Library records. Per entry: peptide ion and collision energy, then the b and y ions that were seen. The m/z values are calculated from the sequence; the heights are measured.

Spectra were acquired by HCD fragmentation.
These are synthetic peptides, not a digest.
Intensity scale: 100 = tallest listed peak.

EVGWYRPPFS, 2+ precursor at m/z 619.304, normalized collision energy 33
229.12   5% b2
286.14   5% b3
302.17   9% y5^2
447.22   2% y4
472.22   5% b4
603.32   100% y5
635.28   2% b5
766.39   50% y6
952.47   5% y7
1009.49   31% y8

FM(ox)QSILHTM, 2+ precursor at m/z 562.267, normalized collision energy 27
150.06   6% y1
295.11   70% b2
388.16   37% y3
415.22   4% y7^2
437.22   16% b7^2
487.74   19% b8^2
488.73   48% y8^2
501.25   26% y4
510.20   9% b4
614.33   16% y5
623.29   6% b5
701.37   52% y6
736.37   8% b6
829.42   100% y7
873.43   11% b7
974.48   2% b8
976.46   22% y8

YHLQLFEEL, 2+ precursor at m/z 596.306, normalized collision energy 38
132.10   67% y1
301.13   100% b2
414.21   70% b3
542.27   62% b4
655.36   51% b5
802.42   19% b6
931.47   10% b7
1060.51   3% b8

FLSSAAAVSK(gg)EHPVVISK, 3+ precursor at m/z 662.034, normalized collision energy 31
147.11   20% y1
234.14   21% y2
261.16   38% b2
347.23   13% y3
348.19   7% b3
446.30   7% y4
619.35   23% y10^2
642.42   25% y6
668.88   18% y11^2
704.40   33% y12^2
739.92   40% y13^2
775.44   20% y14^2
779.48   12% y7
818.95   19% y15^2
819.44   13% b15^2
862.47   100% y16^2
908.52   12% y8
919.01   5% y17^2
919.49   5% b17^2
1150.66   5% y9
1237.69   26% y10
1336.76   8% y11

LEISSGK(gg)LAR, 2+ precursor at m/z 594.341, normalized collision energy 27
175.12   6% y1
243.13   82% b2
246.16   5% y2
356.22   12% b3
359.24   6% y3
373.22   4% y6^2
416.74   6% y7^2
443.25   4% b4
473.28   44% y8^2
530.28   1% b5
537.80   10% y9^2
587.30   1% b6
601.38   4% y4
658.40   21% y5
745.43   37% y6
829.44   2% b7
832.46   100% y7
942.53   2% b8
945.55   69% y8
1013.56   1% b9
1074.59   7% y9

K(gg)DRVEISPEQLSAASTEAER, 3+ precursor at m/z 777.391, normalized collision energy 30
175.12   15% y1
375.20   6% y3
428.24   5% b6^2
504.24   5% y4
520.28   9% b8^2
584.80   12% b9^2
605.29   17% y5
648.83   33% b10^2
692.32   45% y6
694.84   8% y13^2
705.37   25% b11^2
742.38   17% b5
763.36   53% y7
834.40   49% y8
855.47   26% b6
921.43   100% y9
942.50   67% b7
1034.51   36% y10
1162.57   10% y11
1168.60   20% b9
1296.65   10% b10

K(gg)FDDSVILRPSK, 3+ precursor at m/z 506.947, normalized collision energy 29
147.11   35% y1
234.14   1% y2
300.70   7% y5^2
331.20   16% y3
354.15   2% b5^2
357.24   29% y6^2
390.21   6% b2
406.77   7% y7^2
460.23   2% b7^2
487.30   23% y4
505.24   4% b3
507.80   11% y9^2
565.31   49% y10^2
594.82   7% b9^2
600.38   100% y5
620.27   9% b4
638.85   44% y11^2
686.86   7% b11^2
707.30   40% b5
713.47   100% y6
806.37   36% b6
812.54   10% y7
919.45   5% b7
1014.59   4% y9
1129.62   3% y10

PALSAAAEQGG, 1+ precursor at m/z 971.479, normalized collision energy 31
169.10   61% b2
261.12   27% y3
282.18   69% b3
369.21   33% b4
440.25   57% b5
511.29   100% b6
582.32   65% b7
690.31   33% y8
711.37   69% b8
839.43   46% b9